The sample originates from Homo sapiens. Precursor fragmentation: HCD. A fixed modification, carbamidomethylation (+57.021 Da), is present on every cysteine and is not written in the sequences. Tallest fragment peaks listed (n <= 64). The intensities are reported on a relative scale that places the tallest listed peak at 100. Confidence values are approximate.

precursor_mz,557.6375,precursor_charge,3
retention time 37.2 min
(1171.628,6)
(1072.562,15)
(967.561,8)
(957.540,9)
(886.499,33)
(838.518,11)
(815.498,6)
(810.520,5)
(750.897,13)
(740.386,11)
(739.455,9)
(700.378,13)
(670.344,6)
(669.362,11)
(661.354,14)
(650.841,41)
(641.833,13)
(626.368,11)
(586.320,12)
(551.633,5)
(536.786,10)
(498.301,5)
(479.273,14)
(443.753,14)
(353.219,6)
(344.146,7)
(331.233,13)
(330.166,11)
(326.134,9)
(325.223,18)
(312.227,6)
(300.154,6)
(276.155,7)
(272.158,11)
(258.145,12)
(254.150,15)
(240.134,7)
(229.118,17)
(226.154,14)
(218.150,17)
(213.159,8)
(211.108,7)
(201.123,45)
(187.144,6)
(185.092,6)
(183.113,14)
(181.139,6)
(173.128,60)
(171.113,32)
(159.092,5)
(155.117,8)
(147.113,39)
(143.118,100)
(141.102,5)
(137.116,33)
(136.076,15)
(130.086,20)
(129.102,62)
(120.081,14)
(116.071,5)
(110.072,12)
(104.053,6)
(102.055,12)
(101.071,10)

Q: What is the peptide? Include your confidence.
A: {"GLTVEVDAPKSQDLAK": "99%"}

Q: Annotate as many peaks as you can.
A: 101.071 Imm-Q; 102.055 Imm-E; 129.102 y1-H2O; 130.086 y1-NH3; 143.118 a2; 147.113 y1; 171.113 b2; 201.123 y2-NH3; 211.108 internal-VE-H2O; 218.150 y2; 226.154 internal-PK; 229.118 internal-VE; 254.150 b3-H2O; 272.158 b3; 300.154 internal-DLA; 326.134 internal-EVD-H2O; 330.166 internal-TVE; 331.233 y3; 344.146 internal-EVD; 353.219 b4-H2O; 443.753 y8^2+; 479.273 y9^2+; 536.786 y10^2+; 551.633 precursor-H2O^3+; 586.320 y11^2+; 641.833 y12-H2O^2+; 650.841 y12^2+; 661.354 y6; 669.362 internal-PKSQDL; 700.378 y13^2+; 750.897 y14^2+; 886.499 y8; 957.540 y9; 1072.562 y10; 1171.628 y11

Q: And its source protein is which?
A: Keratin, type I cytoskeletal 18 (KRT18, P05783), residues 232 to 247.

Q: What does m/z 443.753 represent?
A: The peak at m/z 443.753 is the ion y8^2+, which here means the last 8 residues (PKSQDLAK), charge 2+.

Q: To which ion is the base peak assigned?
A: m/z 143.118 is identified as a2, representing the first 2 residues (GL), charge 1+, minus CO.